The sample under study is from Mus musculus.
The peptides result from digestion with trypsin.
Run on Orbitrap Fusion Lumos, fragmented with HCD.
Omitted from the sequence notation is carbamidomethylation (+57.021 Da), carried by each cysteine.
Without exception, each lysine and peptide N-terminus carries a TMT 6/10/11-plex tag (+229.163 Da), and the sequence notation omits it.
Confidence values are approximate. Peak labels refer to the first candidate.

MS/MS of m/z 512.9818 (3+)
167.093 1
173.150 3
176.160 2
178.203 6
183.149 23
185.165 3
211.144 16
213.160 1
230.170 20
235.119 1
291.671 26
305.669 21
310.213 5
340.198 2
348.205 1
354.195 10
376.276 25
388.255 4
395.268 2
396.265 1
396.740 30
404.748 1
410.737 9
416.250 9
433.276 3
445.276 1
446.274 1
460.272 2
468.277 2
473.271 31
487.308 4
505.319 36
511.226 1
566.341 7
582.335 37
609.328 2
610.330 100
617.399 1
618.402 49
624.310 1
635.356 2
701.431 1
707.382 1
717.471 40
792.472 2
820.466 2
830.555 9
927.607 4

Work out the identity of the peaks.
376.276  y1 +K
505.319  y2 +E
618.402  y3 +I
717.471  y4 +V
830.555  y5 +L
927.607  y6 +P
416.250  b1 +W
473.271  b2 +G
610.330  b3 +H
305.669  b3 2+
707.382  b4 +P
354.195  b4 2+
820.466  b5 +L
410.737  b5 2+
460.272  b6 2+ +V
487.308  y2-H2O
388.255  a1
445.276  a2
582.335  a3
792.472  a5
183.149  int. PL-CO
185.165  int. LV-CO
211.144  int. PL
213.160  int. LV
235.119  int. HP
310.213  int. PLV
348.205  int. HPL
230.170  intact tag

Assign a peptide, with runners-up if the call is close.
WGHPLVIEK 99%